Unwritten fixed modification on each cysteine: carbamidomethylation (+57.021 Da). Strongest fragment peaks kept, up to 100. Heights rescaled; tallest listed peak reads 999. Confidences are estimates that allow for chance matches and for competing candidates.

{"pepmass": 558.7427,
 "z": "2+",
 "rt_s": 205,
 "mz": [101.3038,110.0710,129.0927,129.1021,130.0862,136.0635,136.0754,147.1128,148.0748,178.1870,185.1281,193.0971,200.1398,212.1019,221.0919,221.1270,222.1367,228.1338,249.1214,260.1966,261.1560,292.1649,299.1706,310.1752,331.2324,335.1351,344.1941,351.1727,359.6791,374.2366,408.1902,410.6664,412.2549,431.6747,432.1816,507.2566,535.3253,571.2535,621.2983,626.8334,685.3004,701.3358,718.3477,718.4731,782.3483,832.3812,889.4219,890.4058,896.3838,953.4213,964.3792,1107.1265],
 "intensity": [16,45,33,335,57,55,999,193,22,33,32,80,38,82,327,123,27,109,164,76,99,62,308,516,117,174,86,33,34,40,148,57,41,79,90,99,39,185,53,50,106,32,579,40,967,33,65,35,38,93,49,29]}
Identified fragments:
147.11 → y1
351.17 → y3
408.19 → y4
571.25 → y5
685.30 → y6
782.35 → y7
896.38 → y8
953.42 → y9
221.09 → b2
335.14 → b3
129.10 → y1-H2O
130.09 → y1-NH3
344.19 → y4-CH4SO
507.26 → y5-CH4SO
621.30 → y6-CH4SO
718.35 → y7-CH4SO
193.10 → a2
212.10 → int. NP
136.08 → imm Y
Call: YGNPNYGGM[Oxidation]K
Confidence: confident, 99%
Explained intensity: 64%

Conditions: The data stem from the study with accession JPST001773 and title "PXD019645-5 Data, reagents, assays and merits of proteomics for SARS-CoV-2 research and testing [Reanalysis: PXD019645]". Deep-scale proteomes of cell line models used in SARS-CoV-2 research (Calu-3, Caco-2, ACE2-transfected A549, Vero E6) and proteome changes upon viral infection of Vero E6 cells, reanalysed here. Protease: trypsin. The data come from Orbitrap Fusion Lumos.